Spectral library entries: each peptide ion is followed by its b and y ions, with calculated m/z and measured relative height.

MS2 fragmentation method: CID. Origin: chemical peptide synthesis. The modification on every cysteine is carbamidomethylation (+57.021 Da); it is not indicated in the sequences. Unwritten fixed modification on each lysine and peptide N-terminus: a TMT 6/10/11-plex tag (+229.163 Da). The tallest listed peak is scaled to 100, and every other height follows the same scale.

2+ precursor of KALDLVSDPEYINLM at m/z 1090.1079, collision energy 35
587.428 4% b(1)
593.384 3% b(7)^2
650.897 80% b(8)^2
653.333 2% y(5)
658.465 2% b(2)
699.424 2% b(9)^2
763.945 36% b(10)^2
771.549 4% b(3)
845.477 64% b(11)^2
879.428 27% y(7)
886.576 31% b(4)
902.019 27% b(12)^2
959.040 45% b(13)^2
994.455 1% y(8)
999.660 12% b(5)
1015.582 30% b(14)^2
1098.729 19% b(6)
1185.761 7% b(7)
1293.640 2% y(11)
1300.788 100% b(8)
1526.883 6% b(10)
1689.946 4% b(11)
1803.030 3% b(12)

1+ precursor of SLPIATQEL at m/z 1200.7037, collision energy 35
430.286 28% b(2)
490.251 1% y(4)
527.339 7% b(3)
561.288 2% y(5)
640.423 59% b(4)
711.460 53% b(5)
771.425 39% y(7)
812.508 37% b(6)
884.509 13% y(8)
940.567 48% b(7)
1069.609 100% b(8)

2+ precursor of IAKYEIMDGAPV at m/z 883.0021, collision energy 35
589.265 4% y(6)
654.393 5% b(7)^2
711.907 50% b(8)^2
740.418 27% b(9)^2
775.936 100% b(10)^2
824.463 3% b(11)^2
934.613 1% b(4)
1063.655 1% b(5)
1176.739 2% b(6)
1422.807 1% b(8)
1550.865 5% b(10)

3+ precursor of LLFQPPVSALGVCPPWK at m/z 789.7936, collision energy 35
330.208 6% y(3)^2
343.254 2% b(1)
376.276 8% y(1)
378.734 34% y(4)^2
456.338 2% b(2)
458.749 11% y(5)^2
508.283 2% y(6)^2
536.794 2% y(7)^2
562.355 5% y(2)
593.336 3% y(8)^2
603.407 4% b(3)
628.855 2% y(9)^2
659.408 12% y(3)
672.371 1% y(10)^2
721.905 6% y(11)^2
731.465 41% b(4)
756.461 100% y(4)
770.431 4% y(12)^2
818.958 5% y(13)^2
828.518 1% b(5)
882.987 2% y(14)^2
916.491 37% y(5)
956.521 1% y(15)^2
1015.560 3% y(6)
1024.639 8% b(7)
1072.581 9% y(7)
1111.671 2% b(8)
1182.708 5% b(9)
1185.665 1% y(8)
1295.792 4% b(10)
1352.814 2% b(11)
1451.882 5% b(12)
1611.913 8% b(13)

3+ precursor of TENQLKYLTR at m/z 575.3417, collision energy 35
175.119 11% y(1)
276.167 3% y(2)
331.218 10% b(1)
389.251 5% y(3)
455.290 8% y(5)^2
460.260 34% b(2)
511.832 17% y(6)^2
552.314 25% y(4)
586.856 100% b(6)^2
632.882 62% y(8)^2
668.387 88% b(7)^2
697.404 23% y(9)^2
702.362 25% b(4)
724.929 74% b(8)^2
775.453 85% b(9)^2
815.446 10% b(5)
909.572 6% y(5)
1022.656 3% y(6)
1393.800 2% y(9)

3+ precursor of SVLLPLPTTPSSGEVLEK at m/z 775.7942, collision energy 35
376.276 24% y(1)
416.271 2% b(2)
495.787 1% y(7)^2
505.318 47% y(2)
529.355 9% b(3)
587.829 24% y(9)^2
618.402 44% y(3)
638.353 7% y(10)^2
642.439 44% b(4)
717.471 15% y(4)
737.404 37% y(12)^2
739.492 3% b(5)
842.472 10% y(14)^2
846.513 7% y(5)
852.576 100% b(6)
899.014 2% y(15)^2
903.535 11% y(6)
990.567 3% y(7)
1050.676 10% b(8)
1077.599 1% y(8)
1151.724 37% b(9)
1174.652 25% y(9)
1275.699 1% y(10)
1473.800 1% y(12)

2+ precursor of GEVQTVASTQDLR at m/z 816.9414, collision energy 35
287.192 4% b(1)
288.203 62% y(2)
403.230 2% y(3)
416.234 28% b(2)
445.241 4% y(8)^2
515.303 19% b(3)
531.289 2% y(4)
643.361 25% b(4)
719.368 15% y(6)
744.409 23% b(5)
790.405 25% y(7)
843.477 28% b(6)
889.474 17% y(8)
914.514 30% b(7)
990.521 15% y(9)
1001.547 11% b(8)
1102.594 8% b(9)
1118.580 15% y(10)
1217.648 15% y(11)
1230.653 4% b(10)
1345.680 100% b(11)
1346.691 42% y(12)
1458.764 8% b(12)